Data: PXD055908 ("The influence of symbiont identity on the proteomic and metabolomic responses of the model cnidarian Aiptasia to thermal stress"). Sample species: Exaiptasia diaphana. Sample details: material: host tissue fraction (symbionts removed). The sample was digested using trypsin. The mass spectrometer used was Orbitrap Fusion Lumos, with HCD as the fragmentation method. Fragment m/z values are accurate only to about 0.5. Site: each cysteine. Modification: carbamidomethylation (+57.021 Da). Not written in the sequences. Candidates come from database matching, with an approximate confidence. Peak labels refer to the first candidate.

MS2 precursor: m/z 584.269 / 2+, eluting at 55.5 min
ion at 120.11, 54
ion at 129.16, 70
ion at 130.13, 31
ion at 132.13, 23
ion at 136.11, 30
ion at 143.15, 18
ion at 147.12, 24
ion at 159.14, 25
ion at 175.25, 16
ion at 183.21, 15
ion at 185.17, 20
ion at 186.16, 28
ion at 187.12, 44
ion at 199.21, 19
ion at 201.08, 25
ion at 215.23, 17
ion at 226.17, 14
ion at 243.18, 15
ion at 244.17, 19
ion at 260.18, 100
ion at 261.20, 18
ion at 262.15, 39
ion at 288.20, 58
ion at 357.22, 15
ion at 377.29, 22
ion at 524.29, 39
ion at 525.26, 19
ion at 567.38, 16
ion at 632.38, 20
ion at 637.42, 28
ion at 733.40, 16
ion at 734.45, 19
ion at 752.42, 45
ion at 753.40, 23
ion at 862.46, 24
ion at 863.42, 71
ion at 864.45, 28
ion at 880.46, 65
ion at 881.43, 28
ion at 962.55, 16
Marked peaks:
147.12 → y1
262.15 → y2
377.29 → y3
524.29 → y4
637.42 → y5
752.42 → y6
880.46 → y7
288.20 → b2
129.16 → y1-18
244.17 → y2-18
734.45 → y6-18
862.46 → y7-18
863.42 → y7-17
260.18 → a2
120.11 → imm F
159.14 → imm W
753.40 → y6 iso1
864.45 → y7-17 iso1
881.43 → y7 iso1
Peptide: TWQDIFDDK
P(correct): 0.99
PTMs: none
Formula: C53H74N12O18
Share of listed intensity explained: 64%
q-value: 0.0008
Neutral mass: 1166.523 Da